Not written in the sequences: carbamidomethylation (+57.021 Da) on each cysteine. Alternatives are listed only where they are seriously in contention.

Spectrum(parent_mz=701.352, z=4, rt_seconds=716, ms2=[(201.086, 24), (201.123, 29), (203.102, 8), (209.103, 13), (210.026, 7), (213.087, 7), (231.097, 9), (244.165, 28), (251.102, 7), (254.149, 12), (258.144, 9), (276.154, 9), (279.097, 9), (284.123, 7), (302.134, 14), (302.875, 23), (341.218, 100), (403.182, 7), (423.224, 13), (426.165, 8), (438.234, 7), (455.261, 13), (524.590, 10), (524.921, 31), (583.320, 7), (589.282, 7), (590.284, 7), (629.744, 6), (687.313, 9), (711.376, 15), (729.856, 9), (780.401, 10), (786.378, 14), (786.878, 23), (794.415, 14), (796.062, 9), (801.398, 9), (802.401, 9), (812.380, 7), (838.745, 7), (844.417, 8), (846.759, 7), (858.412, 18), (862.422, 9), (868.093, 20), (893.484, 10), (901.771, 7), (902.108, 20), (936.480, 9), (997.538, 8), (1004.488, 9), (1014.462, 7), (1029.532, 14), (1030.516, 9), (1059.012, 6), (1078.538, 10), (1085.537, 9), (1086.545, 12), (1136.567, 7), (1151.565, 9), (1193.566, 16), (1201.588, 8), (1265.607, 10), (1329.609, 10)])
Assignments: y2 +PK (244.165), y3 +P (341.218), y4 +N (455.261), y5 +Q (583.320), y6 +Q (711.376), y7 +M[+15.9949] (858.412), y9 +QV (1085.537), y11 +ED (1329.609), y16²⁺ (936.480), y19²⁺ +N[+0.9840]GK (1086.545), y21²⁺ +TE (1201.588), y21³⁺ (801.398), y22³⁺ +E (844.417), y23³⁺ +A (868.093), y24³⁺ +T (901.771), b2 +VT (201.123), y4-NH3 (438.234), y7-CH4SO (794.415), y8-CH4SO (893.484), y10-CH4SO (1136.567), y11-CH4SO (1265.607), b3-H2O (254.149), b10-H2O (1014.462), int TAE-H2O (284.123), int TAE (302.134), int TAET (403.182), y24³⁺ M+1 (902.108)
First choice: VTAETEN[+0.9840]GKTVTIKEDQVM[+15.9949]QQNPPK (very likely)
PTMs: deamidation on N7 and oxidation on M19
Chemical formula: C117H196N32O45S
Explained intensity: 51%
Protein: Myosin-6 (Myh6, Q02566)
Location: 59-83
Protein's organism: Mus musculus
Precursor neutral mass: 2801.379 Da
Order not shown by the fragments: T5-E6, N7-K9, T10-K14, E15-D16, Q17-V18, P24-K25

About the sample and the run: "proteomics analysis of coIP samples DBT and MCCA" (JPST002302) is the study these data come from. Sample species: Mus musculus. The sample: treatment: anti-MCCA antibody pull-down. For digestion, trypsin was used. Spectra from Q Exactive, fragmentation method HCD.